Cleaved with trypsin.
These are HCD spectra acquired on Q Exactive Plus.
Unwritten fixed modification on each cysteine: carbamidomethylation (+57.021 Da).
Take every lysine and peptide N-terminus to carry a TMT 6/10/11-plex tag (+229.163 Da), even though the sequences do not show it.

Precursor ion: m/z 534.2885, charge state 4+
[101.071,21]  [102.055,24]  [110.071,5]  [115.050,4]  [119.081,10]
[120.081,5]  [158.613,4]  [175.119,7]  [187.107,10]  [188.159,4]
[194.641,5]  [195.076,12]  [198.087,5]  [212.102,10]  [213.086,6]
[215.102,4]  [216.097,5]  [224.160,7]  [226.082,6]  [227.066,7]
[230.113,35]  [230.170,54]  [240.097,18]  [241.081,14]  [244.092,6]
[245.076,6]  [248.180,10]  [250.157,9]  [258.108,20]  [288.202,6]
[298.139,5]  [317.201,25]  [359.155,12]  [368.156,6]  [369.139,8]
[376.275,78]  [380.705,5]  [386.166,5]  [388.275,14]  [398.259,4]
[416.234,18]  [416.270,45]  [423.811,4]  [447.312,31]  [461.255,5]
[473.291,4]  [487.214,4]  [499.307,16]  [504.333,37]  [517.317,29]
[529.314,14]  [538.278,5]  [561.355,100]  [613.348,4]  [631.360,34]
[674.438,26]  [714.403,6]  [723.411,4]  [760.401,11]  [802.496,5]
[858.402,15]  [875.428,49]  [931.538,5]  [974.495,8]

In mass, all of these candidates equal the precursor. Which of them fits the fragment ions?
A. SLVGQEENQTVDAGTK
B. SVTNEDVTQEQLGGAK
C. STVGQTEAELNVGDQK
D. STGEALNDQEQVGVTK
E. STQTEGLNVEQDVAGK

SVTNEDVTQEQLGGAK, choice B. Matches among the b and y ions: 2 for A, 15 for B, 4 for C, 2 for D and 3 for E.

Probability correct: 0.99
Peak identities:
y4: 561.355
y1: 376.275
whole tag: 230.170
b6: 875.428
b2: 416.270
y3: 504.333
int TQ: 230.113
b4: 631.360
y2: 447.312
b3: 517.317
y5: 674.438
b1: 317.201
E immonium: 102.055
Q immonium: 101.071
int QE: 258.108
int QE-H2O: 240.097
b3-H2O: 499.307
b6-NH3: 858.402
a2: 388.275
int TQE: 359.155
b5: 760.401
int TQ-H2O: 212.102
int DV-CO: 187.107
b7: 974.495
y2 2+: 224.160
int ED-H2O: 227.066
int NE: 244.092
int NE-H2O: 226.082
int QEQ-H2O: 368.156
int ED: 245.076
y7: 931.538
int TN-H2O: 198.087
int TN: 216.097
y6: 802.496
int QEQ: 386.166
int TQEQ: 487.214
int DV: 215.102
int GG: 115.050
b4-H2O: 613.348
b2-H2O: 398.259